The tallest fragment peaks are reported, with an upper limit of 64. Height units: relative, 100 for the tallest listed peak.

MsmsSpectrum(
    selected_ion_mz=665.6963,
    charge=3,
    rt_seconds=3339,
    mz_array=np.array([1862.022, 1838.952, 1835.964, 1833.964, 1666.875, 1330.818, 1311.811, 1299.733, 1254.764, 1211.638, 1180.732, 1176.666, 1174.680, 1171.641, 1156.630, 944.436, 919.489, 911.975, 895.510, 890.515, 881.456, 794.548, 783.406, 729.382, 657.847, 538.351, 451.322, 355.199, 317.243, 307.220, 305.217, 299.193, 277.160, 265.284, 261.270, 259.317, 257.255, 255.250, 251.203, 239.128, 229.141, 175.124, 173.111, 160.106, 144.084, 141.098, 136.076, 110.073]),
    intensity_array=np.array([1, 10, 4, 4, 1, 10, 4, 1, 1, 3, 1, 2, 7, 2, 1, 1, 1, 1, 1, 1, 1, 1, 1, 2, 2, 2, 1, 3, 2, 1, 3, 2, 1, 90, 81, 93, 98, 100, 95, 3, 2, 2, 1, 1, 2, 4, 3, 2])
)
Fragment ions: 305.217: whole tag, 451.322: y1+, 538.351: y2+, 729.382: b7++, 794.548: b2+, 944.436: y5+
Call: [+304.2071]-GK[+304.2071]QEC[+57.0215]MDSK[+304.2071] (90%)
Chemical formula: C65[13C]21H146N16[15N]6O26S2
Theoretical neutral mass: 1994.0747 Da
Explained intensity: 2%
Neutral mass: 1994.067 Da
Order not shown by the fragments: G1-K2, Q3-E4, C5-D7

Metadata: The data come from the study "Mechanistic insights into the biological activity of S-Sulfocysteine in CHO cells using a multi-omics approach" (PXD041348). Sample origin: Cricetulus griseus. Sample details: run type: fraction series; strain: CHO-K1 GS; material: cells; extract: tryptic peptides, high pH reversed-phase fraction; fraction: fraction 3. Enzymatic digestion was performed using trypsin. Recorded on timsTOF Pro.